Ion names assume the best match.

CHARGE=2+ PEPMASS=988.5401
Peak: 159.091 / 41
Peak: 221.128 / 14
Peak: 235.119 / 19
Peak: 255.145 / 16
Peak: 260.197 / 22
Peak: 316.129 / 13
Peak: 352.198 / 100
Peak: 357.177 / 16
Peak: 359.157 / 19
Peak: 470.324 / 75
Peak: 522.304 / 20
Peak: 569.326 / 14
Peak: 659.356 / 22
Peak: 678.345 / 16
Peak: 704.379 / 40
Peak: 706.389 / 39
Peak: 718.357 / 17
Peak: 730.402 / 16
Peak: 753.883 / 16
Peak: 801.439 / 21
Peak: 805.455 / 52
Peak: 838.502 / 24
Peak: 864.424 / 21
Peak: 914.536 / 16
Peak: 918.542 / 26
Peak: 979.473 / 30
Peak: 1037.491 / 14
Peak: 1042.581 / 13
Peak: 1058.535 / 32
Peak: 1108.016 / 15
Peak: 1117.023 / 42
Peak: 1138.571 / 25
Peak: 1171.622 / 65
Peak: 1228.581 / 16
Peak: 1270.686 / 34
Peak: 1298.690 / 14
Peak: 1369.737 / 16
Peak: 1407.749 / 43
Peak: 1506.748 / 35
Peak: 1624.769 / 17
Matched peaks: 260.197 = y2; 838.502 = y8; 1058.535 = y10; 1171.622 = y11; 1270.686 = y12; 1407.749 = y13; 704.379 = y13²⁺; 357.177 = b4; 569.326 = b6; 706.389 = b7; 805.455 = b8; 918.542 = b9; 1138.571 = b11; 718.357 = b14²⁺; 1506.748 = b15; 753.883 = b15²⁺
Matches:
  LGADLVHVIC(+45.99)APEAAPIIK	high
Modified residues: methylthio (MMTS) blocking on C10 | Calculated mass: 1975.0635 Da | Precursor error: +1.1 ppm | Matched intensity: 45% | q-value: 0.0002 | Residues the ladder does not order: L1-D4, L5-V6, C10-A11, P12-A14, P16-I17, I18-K19

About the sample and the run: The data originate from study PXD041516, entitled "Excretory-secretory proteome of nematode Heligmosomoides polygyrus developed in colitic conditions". The specimen is from Heligmosomoides polygyrus bakeri. The sample: material: excretory-secretory products; time: L4 stage (6 days post infection). Enzyme: trypsin. Instrument: LTQ Orbitrap Elite.